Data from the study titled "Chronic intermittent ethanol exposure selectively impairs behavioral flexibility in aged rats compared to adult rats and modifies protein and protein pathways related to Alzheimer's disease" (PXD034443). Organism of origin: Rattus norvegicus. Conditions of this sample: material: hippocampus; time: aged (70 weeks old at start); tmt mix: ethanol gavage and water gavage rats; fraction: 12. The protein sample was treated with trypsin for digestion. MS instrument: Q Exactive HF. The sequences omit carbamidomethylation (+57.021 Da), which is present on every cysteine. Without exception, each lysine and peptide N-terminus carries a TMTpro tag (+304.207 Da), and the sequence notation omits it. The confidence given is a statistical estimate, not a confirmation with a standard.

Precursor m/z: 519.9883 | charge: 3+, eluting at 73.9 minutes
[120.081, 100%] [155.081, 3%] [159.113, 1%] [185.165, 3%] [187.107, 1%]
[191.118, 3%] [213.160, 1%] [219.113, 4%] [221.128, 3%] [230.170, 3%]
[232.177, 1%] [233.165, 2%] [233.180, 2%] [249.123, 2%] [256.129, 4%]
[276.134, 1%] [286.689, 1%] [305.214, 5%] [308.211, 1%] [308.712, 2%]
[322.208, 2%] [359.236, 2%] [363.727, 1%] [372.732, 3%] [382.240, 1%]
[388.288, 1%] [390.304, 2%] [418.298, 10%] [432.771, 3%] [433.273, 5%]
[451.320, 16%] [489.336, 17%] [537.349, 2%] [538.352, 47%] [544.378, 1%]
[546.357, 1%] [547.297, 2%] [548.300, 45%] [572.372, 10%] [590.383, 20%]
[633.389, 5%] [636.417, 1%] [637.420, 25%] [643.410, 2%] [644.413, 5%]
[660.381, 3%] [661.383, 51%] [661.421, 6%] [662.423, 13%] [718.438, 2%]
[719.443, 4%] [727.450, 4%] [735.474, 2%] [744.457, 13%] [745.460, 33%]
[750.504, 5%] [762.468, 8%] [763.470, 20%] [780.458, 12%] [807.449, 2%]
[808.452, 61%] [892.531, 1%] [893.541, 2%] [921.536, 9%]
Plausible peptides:
  QDLFIVSK: confident, 99%
Calculated mass: 1556.9423 Da; Precursor error: +0.5 ppm; Intensity explained: 63%; Bonds covered: 7 of 7
Marked peaks: y1 at 451.320, y2 at 538.352, y3 at 637.420, y4 at 750.504, b1 at 433.273, b2 at 548.300, b3 at 661.383, b4 at 808.452, b5 at 921.536, a3 at 633.389, a4 at 780.458, a5 at 893.541, VS-CO internal at 159.113, IV-CO internal at 185.165, VS internal at 187.107, IV internal at 213.160, imm(F) at 120.081, whole tag at 305.214